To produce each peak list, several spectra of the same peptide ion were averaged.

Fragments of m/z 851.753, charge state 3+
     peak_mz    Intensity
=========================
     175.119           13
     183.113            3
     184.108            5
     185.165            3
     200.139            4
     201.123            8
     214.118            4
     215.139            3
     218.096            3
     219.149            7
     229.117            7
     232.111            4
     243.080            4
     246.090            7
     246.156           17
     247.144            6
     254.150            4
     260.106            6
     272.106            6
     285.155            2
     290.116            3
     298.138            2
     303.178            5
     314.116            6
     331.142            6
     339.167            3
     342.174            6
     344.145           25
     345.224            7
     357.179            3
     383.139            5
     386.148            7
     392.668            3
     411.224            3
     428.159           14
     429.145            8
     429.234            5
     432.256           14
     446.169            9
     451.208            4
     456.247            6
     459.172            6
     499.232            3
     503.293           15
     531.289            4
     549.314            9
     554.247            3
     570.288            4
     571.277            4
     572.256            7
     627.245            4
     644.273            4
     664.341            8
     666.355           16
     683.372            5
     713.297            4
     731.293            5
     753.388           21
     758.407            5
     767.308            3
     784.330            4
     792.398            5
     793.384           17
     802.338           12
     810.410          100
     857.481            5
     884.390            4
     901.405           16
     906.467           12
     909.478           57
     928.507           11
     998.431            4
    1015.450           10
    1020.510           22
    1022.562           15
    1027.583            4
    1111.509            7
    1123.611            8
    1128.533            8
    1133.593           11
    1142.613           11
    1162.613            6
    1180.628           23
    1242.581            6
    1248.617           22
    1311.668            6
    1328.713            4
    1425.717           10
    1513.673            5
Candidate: QMADPTSAVNINMGTLVGSYASVAR (very high)
Modifications: none | Calculated mass: 2552.2363 Da | Explained intensity: 66% | From protein: Pyrimidine monooxygenase RutA (rutA, P75898) | Location: 308-332 | Species: Escherichia coli
Interpreted peaks:
175.119	y1
214.118	internal VN
215.139	internal TL
218.096	internal NM-28
232.111	a2
243.080	b2-17
246.090	internal NM
246.156	y2
260.106	b2
272.106	internal MGT-18
285.155	internal AVN
290.116	internal MGT
314.116	b3-17
331.142	b3
342.174	internal NIN
345.224	y3
357.179	internal PTSA
428.159	b4-18
429.145	b4-17
432.256	y4
446.169	b4
456.247	internal PTSAV
503.293	y5
570.288	internal PTSAVN
627.245	b6-17
644.273	b6
666.355	y6
713.297	b7-18
753.388	y7
784.330	b8-18
792.398	y8-18
793.384	y8-17
802.338	b8
810.410	y8
901.405	b9
909.478	y9
998.431	b10-17
1015.450	b10
1022.562	y10
1111.509	b11-17
1123.611	y11
1128.533	b11
1162.613	y12-18
1180.628	y12
1242.581	b12
1311.668	y13
1425.717	y14
1513.673	b15-18

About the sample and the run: Organism: Escherichia coli. Ions fragmented via HCD.